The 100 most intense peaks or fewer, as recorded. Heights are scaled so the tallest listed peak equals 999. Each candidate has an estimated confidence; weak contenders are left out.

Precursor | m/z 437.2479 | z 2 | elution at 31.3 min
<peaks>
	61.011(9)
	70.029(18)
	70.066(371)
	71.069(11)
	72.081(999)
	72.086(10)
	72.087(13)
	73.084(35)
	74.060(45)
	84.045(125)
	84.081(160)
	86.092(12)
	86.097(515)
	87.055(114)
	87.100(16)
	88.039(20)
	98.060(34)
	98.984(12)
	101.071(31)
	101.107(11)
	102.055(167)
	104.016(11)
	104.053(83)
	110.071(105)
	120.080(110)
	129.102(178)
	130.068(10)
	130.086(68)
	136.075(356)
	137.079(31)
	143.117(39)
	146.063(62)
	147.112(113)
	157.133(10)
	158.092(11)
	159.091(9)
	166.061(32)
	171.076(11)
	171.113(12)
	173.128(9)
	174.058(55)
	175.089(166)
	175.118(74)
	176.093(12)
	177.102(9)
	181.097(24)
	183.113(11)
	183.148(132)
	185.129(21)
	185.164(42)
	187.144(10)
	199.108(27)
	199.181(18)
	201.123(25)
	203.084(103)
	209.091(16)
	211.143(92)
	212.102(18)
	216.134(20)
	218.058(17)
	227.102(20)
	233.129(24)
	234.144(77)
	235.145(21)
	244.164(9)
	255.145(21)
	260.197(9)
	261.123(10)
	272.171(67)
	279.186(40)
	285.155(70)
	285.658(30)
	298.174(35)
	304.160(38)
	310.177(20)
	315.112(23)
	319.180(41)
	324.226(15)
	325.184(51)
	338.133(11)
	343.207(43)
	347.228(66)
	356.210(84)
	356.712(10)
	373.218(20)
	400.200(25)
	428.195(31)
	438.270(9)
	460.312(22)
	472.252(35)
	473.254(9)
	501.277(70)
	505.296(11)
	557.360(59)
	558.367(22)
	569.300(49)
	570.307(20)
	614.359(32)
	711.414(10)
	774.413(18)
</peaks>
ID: VCNPIISK
Confidence in the match: firm, 99%
Modified residues: none
Chemical formula: C38H68N10O11S
Theoretical neutral mass: 872.4790 Da
Error: +2.6 ppm
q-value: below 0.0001
Source protein: Heat shock-related 70 kDa protein 2 (HSPA2, P54652)
Location: 605-612
Protein's organism: Homo sapiens
Order not shown by the fragments: none
Fragment matches: Imm-P = 70.066, Imm-P M+1 = 71.069, Imm-V = 72.081, Imm-V M+1 = 73.084, Imm-K-NH3 = 84.081, Imm-L/I = 86.097, Imm-N = 87.055, Imm-L/I M+1 = 87.100, Imm-K = 101.107, y1-H2O = 129.102, y1-NH3 = 130.086, y1 = 147.112, int IS-CO = 173.128, a2 = 175.089, a2 M+1 = 176.093, int IS-H2O = 183.113, int PI-CO = 183.148, int IS = 201.123, b2 = 203.084, int PI = 211.143, int NP = 212.102, y2-H2O = 216.134, int CN = 218.058, y2 = 234.144, y2 M+1 = 235.145, y5 2+ = 279.186, int CNP = 315.112, int PII = 324.226, int NPI = 325.184, y3 = 347.228, int CNPI = 428.195, int NPII = 438.270, y4 = 460.312, y5 = 557.360, y5 M+1 = 558.367, y7 = 774.413

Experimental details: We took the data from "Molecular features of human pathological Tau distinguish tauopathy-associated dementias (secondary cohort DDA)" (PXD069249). The sample is from Homo sapiens. Sample conditions: material: brain tissue, Brodmann area 39; extract: sarkosyl-insoluble fraction; clinical group: progressive supranuclear palsy. Proteins were digested with trypsin. Acquired on Q Exactive HF with HCD.